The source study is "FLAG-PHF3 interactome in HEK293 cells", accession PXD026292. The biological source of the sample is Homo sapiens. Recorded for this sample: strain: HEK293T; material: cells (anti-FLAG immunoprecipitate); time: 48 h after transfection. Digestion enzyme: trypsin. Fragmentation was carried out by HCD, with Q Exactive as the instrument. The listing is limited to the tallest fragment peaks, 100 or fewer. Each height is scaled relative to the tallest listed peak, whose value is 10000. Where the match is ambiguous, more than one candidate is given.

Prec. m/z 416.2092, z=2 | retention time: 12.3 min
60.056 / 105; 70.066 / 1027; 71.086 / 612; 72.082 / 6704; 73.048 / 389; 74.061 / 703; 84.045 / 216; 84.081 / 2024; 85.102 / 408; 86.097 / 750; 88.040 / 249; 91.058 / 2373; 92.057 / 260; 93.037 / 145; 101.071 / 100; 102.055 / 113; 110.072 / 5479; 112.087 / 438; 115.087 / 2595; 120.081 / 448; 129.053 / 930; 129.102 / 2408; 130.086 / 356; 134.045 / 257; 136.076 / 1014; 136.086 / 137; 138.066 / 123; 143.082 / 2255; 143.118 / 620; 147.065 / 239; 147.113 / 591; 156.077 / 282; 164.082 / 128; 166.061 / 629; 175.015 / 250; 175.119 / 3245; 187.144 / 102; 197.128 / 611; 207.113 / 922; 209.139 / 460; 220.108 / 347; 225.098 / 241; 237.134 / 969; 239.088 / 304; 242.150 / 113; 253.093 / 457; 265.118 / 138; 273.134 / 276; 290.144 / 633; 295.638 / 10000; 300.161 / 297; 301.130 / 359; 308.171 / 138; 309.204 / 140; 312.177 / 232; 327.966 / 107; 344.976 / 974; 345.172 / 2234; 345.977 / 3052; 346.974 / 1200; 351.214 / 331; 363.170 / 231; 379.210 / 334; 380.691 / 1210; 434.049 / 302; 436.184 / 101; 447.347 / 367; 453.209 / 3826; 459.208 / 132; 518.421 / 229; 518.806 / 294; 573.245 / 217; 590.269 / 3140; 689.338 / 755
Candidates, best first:
* AAVHYDR 99%
Modifications: none
Explained intensity: 63%
Bond coverage: 6 of 6
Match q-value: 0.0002
Organism: Homo sapiens
Residues the ladder does not order: none
Interpreted peaks: 72.082 -> Imm-V, 88.040 -> Imm-D, 110.072 -> Imm-H, 112.087 -> Imm-R-17, 115.087 -> a2, 136.076 -> Imm-Y, 143.082 -> b2, 175.119 -> y1, 209.139 -> int VH-28, 237.134 -> int VH, 242.150 -> b3, 273.134 -> int HY-28, 290.144 -> y2, 295.638 -> y4^2, 301.130 -> int HY, 308.171 -> int AVH, 345.172 -> y5^2, 351.214 -> a4, 379.210 -> b4, 380.691 -> y6^2, 436.184 -> y3-17, 453.209 -> y3, 573.245 -> y4-17, 590.269 -> y4, 689.338 -> y5